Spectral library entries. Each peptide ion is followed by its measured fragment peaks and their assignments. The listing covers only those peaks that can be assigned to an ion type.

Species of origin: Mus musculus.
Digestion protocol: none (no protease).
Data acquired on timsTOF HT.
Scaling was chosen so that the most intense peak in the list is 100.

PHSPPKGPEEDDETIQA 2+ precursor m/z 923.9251
• 218.11 : 14 (y2)
• 235.12 : 13 (b2)
• 322.15 : 34 (b3)
• 331.19 : 7 (y3)
• 343.20 : 18 (internal-TIQ)
• 410.24 : 6 (internal-SPPK)
• 561.28 : 9 (y5)
• 644.36 : 13 (b6)
• 676.32 : 4 (y6)
• 749.82 : 5 (b14-H2O++)
• 750.32 : 9 (b14-NH3++)
• 758.83 : 20 (b14++)
• 806.36 : 9 (b15-H2O++)
• 806.87 : 5 (y15++)
• 815.37 : 83 (b15++)
• 870.90 : 9 (b16-NH3++)
• 879.40 : 100 (b16++)
• 914.93 : 4 (precursor-H2O++)
• 915.42 : 56 (precursor-NH3++)
• 1594.71 : 5 (y15-H2O)
• 1612.70 : 4 (y15)
Match confidence: 0.99